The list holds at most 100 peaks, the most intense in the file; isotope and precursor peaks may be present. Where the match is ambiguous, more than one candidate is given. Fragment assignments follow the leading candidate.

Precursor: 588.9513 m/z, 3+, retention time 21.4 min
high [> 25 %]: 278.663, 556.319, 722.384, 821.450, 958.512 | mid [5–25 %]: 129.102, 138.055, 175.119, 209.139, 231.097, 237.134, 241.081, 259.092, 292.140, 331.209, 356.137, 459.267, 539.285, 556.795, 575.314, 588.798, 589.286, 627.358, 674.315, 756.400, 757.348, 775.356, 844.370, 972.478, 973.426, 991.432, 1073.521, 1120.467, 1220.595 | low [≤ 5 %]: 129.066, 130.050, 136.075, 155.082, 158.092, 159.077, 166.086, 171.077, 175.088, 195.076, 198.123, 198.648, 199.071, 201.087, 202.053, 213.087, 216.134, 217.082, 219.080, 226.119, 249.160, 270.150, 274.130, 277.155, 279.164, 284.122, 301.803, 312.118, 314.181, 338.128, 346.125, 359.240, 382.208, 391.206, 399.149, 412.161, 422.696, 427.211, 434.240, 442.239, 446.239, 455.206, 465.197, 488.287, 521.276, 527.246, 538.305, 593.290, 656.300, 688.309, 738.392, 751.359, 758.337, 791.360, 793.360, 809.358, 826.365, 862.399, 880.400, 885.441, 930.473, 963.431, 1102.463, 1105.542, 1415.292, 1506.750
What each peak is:
mz,ion
175.12,y1+
331.21,y3+
459.27,y4+
556.32,y5+
278.66,y5++
627.36,y6+
314.18,y6++
756.40,y7+
885.44,y8+
972.48,y9+
1073.52,y10+
1220.60,y11+
1506.75,y14+
259.09,b2+
880.40,b8+
158.09,y1-NH3+
442.24,y4-NH3+
270.15,y5-NH3++
738.39,y7-H2O+
241.08,b2-H2O+
312.12,b3-H2O+
399.15,b4-H2O+
527.25,b5-H2O+
674.32,b6-H2O+
775.36,b7-H2O+
862.40,b8-H2O+
991.43,b9-H2O+
1120.47,b10-H2O+
231.10,a2+
159.08,internal AS
198.12,internal PQ-CO
199.07,internal SE-H2O
201.09,internal EA
216.13,internal SK
217.08,internal SE
226.12,internal PQ
346.13,internal SEE
382.21,internal PQGV
434.24,internal ASKF
465.20,internal FTSE
279.16,y5++ 13C
Shortlist:
1. EEASKFTSEEAPQGVR [secure, 99%]
PTMs: none
Precursor mass error: -0.3 ppm
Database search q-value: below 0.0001
Probable second peptide in the scan: AM(ox)HVFSEALR, charge 2, m/z 588.80; its peaks: b2+ 219.08, b3+ 356.14, y3+ 359.24, b4+ 455.21, y5+ 575.31, y6+ 722.38, y7+ 821.45, y8+ 958.51, y9+ 1105.54

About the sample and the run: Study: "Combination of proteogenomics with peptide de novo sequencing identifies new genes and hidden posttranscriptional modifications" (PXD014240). Taxonomy: Sordaria macrospora. Sample details: strain: R19027 (wild type); genotype: wild type; genome: PRJNA391581; material: mycelium; time: 7 days; medium: BMM liquid medium; method: trypsin digestion, pH 8. The sample was digested using trypsin.